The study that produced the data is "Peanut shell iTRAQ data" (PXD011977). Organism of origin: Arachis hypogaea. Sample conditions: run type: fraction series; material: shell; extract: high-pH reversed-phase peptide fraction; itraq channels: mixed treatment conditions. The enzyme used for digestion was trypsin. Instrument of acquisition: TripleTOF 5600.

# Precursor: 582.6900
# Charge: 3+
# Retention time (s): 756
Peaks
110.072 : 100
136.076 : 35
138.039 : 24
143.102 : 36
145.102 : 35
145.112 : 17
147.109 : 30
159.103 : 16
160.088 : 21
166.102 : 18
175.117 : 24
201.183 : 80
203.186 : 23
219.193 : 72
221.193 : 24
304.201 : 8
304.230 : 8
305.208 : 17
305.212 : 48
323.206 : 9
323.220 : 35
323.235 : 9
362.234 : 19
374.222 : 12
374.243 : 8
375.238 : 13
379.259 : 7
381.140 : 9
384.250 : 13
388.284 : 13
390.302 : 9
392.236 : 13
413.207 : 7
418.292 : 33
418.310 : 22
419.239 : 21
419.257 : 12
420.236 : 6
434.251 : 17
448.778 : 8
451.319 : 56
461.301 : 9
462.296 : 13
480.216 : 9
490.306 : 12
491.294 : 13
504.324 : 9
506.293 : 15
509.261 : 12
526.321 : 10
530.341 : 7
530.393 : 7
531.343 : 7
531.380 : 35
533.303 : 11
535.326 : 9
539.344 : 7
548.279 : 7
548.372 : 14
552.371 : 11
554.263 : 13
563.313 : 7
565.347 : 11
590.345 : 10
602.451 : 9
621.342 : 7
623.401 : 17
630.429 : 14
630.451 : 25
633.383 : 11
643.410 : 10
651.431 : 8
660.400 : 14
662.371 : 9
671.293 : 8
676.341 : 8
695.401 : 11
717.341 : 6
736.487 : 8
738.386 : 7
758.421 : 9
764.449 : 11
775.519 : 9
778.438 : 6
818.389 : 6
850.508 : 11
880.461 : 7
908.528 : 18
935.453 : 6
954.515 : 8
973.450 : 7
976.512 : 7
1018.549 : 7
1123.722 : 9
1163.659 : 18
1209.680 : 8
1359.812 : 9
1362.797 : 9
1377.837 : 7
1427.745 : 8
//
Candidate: [iTRAQ8plex]-LIVHENIATK[iTRAQ8plex] (99%)
PTMs: an iTRAQ 8-plex tag on the N-terminus and an iTRAQ 8-plex tag on K10 | Chemical formula: C65[13C]14H136N20[15N]2O21 | Precursor mass error: -10.2 ppm | Intensity explained: 24%
Ions assigned: 110.072 -> immonium H, 451.319 -> y_1, 305.212 -> tag ion, 531.380 -> b_2, 418.292 -> b_1, 630.451 -> b_3, 623.401 -> y_3, 384.250 -> b_4²⁺, 552.371 -> y_2, 480.216 -> internal VHEN, 390.302 -> a_1, 602.451 -> a_3, 736.487 -> y_4, 448.778 -> b_5²⁺